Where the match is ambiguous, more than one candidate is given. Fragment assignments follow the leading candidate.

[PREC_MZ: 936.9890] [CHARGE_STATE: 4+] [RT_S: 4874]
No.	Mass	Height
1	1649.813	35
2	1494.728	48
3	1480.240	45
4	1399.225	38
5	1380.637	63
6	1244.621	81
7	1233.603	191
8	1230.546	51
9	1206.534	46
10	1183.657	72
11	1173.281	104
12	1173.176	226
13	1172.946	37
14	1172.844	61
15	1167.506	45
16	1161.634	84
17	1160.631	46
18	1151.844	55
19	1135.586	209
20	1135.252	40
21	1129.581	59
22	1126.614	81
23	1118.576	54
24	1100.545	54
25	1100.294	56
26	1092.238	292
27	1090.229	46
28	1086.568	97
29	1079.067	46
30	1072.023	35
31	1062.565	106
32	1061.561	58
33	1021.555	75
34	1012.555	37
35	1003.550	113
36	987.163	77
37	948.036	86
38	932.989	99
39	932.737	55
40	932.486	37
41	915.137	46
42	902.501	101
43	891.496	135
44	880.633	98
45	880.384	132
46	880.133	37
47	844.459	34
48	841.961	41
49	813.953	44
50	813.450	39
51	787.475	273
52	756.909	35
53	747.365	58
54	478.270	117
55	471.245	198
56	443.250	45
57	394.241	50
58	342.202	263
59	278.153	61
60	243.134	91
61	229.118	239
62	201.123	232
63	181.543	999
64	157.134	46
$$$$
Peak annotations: 278.153 (y2+), 478.270 (y4+), 787.475 (y7+), 394.241 (y7++), 902.501 (y8+), 1003.550 (y9+), 1118.576 (y10+), 1233.603 (y11+), 1380.637 (y12+), 747.365 (y13++), 1649.813 (y15+), 1092.238 (y30+++), 1135.252 (y31+++), 1172.946 (y32+++), 229.118 (b2+), 342.202 (b3+), 471.245 (b4+), 1126.614 (b21++), 201.123 (a2+), 443.250 (a4+), 932.486 (precursor-H2O++++), 932.737 (precursor-NH3++++), 243.134 (internal LE), 932.989 (precursor-NH3++++ isotope), 1173.281 (y32+++ isotope)
First choice: DLLEPGC[+57.0215]SVLLNHKVHAVIGVLM[+15.9949]DDTDPLVTVMK [high, 90%]
Modifications: carbamidomethylation on C7 and oxidation on M23 | Elemental formula: C164H274N42O51S3 | Mass error: -0.8 ppm | Explained intensity: 45% | Bonds covered: 13 of 33 | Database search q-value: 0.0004 | Protein: 26S proteasome regulatory subunit 4 (PSMC1, P62191) | Protein's organism: Homo sapiens | Precursor neutral mass: 3743.927 Da

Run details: The sample was prepared from Homo sapiens. Sample details: strain: HCT116; material: cells; genotype: RPN11 biotin-TEV tagged knock-in; treatment: in situ SDA UV crosslinking. Digestion was done with trypsin. Analysis was carried out on Orbitrap Eclipse.